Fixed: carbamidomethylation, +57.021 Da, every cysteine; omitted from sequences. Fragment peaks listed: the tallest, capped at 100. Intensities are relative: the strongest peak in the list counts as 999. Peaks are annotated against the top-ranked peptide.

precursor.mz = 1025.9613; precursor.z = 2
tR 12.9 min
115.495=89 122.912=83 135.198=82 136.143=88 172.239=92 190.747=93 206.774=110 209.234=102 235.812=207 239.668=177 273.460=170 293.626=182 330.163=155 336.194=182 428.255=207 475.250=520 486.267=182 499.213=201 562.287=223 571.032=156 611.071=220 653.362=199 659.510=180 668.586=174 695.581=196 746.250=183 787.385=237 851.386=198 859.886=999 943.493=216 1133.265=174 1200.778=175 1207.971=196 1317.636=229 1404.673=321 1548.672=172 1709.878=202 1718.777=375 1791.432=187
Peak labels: y17 2+ = 859.89, y5 = 475.25, y17 = 1718.78, y14 = 1404.67, y8 = 787.39, y13 = 1317.64, y6 = 562.29, y9 = 943.49, y17-NH3 2+ = 851.39
What it could be:
#1 SSGTPGCSSGTERPQSPGSSK	fairly confident
Chemical formula: C79H131N27O35S
Monoisotopic mass: 2049.9022 Da
Precursor mass error: +2.9 ppm
Matched intensity: 41%
Bond coverage: 7 of 20
Observed mass: 2049.908 Da
Residues the ladder does not order: S1-T4, P5-C7, S9-E12, P14-Q15, P17-K21

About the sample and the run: Experimental condition: run type: standard. Acquired with HCD fragmentation. These are synthetic peptides, not a digest.